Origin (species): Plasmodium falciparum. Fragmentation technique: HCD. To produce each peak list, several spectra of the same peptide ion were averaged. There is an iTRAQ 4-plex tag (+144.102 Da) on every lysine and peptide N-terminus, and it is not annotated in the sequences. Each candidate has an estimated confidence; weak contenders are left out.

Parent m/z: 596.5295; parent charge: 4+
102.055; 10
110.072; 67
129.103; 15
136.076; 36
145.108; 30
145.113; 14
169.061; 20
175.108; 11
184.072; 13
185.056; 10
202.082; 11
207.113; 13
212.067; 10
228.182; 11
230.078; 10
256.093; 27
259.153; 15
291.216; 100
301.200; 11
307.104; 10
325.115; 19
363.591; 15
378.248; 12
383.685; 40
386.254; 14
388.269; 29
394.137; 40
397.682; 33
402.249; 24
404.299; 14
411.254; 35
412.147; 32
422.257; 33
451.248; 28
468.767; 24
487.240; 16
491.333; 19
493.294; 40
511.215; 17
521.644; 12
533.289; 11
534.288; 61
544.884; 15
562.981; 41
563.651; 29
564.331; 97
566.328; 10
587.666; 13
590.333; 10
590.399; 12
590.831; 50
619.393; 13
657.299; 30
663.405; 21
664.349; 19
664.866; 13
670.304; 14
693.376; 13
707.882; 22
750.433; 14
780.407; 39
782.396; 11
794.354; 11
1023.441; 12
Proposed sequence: NNNS[+79.9663]NSNSFIMDEKEK - 75%; or NNNSNS[+79.9663]NSFIMDEKEK - 20%
Interpreted peaks for the first candidate: 291.216 y1, 534.288 y6 2+, 590.831 y7 2+, 411.254 y4 2+, 145.108 tag ion, 402.249 y2-H2O, 468.767 y5 2+, 707.882 y9 2+, 487.240 b3, 259.153 b1, 670.304 b5-H3PO4, 102.055 immonium E